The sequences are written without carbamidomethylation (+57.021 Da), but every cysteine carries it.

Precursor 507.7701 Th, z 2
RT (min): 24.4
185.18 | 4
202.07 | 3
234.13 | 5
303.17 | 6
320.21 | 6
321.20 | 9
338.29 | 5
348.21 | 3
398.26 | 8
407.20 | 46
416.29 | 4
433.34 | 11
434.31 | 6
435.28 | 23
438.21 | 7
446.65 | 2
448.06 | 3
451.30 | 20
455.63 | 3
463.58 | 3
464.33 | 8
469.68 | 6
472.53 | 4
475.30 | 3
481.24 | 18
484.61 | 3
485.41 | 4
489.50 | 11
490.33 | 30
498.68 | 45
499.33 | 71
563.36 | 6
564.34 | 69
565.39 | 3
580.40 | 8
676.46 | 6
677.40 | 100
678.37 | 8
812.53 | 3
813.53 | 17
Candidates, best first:
* SNK[Label:13C(6)15N(2)]LESYR[Label:13C(6)15N(4)] 99%
Modifications: a heavy SILAC label on K3 and a heavy SILAC label on R8 | Mass error: -0.4 ppm | Backbone bonds with an ion: 6 of 7 | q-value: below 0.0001 | Protein match: DAHP synthetase-chorismate mutase (NWMN_1630, A0A0H3K927) | Protein positions: 2-9 | Taxon: Staphylococcus aureus
Annotated peaks:
- y5, 677.40
- y4, 564.34
- y6++, 407.20
- prec-H2O++, 498.68
- y3, 435.28
- b4, 451.30
- y6, 813.53
- b4-H2O, 433.34
- b3-NH3, 321.20
- y6-H2O++, 398.26
- b5, 580.40
- y7++, 464.33
- y5 iso1, 678.37
- b5-NH3, 563.36
- b3-H2O, 320.21
- b3, 338.29
- y4 iso1, 565.39
- y2, 348.21
- b2, 202.07
- b7-H2O, 812.53

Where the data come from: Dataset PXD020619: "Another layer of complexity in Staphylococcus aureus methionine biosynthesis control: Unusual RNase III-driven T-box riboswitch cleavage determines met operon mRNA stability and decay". The sample analysed here came from Staphylococcus aureus subsp. aureus str. Newman. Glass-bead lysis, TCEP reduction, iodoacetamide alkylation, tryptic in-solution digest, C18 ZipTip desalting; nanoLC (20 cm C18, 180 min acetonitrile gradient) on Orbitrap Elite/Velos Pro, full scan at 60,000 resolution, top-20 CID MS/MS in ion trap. Proteolysis was carried out with trypsin. The fragmentation method was CID. The fragment scans are low resolution (about ±0.5 m/z).